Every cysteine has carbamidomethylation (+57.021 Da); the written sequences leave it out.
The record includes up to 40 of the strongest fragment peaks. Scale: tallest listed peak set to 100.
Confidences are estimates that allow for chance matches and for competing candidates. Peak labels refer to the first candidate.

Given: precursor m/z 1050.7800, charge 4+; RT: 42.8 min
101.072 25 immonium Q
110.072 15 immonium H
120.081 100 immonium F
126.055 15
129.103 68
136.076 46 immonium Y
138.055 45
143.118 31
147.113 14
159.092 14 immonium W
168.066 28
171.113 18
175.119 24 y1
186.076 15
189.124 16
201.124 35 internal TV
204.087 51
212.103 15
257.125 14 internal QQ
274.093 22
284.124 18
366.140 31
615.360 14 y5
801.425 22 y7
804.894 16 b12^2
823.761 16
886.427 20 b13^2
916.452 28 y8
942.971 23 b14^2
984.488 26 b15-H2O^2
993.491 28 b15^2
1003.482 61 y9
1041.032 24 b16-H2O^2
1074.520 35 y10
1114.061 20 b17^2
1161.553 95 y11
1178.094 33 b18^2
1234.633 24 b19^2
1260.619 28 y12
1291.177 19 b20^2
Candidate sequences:
1. YIFHNFMERLWAYLTIQQLLEQ[+0.9840]TVSASDADQQALR, probability 0.60
2. YIFHNFMERLWAYLTIQQLLEQTVSASDADQQALR via the M+1 peak, probability 0.30

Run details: This sample is of Homo sapiens origin. Recorded for this sample: material: blood plasma; clinical group: obesity; extract: undepleted plasma digest. Digestion: trypsin. Fragmentation method: HCD.